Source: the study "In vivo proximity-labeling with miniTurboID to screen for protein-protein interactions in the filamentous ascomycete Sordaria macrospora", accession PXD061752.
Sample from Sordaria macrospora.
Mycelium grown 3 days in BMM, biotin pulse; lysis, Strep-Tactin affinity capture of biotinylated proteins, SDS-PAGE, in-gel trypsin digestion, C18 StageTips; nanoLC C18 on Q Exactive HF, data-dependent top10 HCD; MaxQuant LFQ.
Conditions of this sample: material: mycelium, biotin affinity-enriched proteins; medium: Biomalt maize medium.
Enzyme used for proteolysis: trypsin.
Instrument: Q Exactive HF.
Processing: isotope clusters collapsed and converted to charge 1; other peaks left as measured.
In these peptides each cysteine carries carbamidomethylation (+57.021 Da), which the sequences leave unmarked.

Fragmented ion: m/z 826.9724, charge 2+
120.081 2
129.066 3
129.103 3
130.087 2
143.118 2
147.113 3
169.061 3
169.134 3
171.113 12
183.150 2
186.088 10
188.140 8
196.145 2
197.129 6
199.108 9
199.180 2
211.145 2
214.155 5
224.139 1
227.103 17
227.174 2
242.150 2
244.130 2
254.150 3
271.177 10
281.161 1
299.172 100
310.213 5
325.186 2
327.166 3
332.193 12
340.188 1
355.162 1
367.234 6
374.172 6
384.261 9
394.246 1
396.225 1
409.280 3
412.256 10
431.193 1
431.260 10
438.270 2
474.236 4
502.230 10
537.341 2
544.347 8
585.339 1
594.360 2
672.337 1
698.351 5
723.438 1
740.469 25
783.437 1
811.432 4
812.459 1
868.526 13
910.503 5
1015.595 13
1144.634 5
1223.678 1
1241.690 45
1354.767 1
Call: no reliable match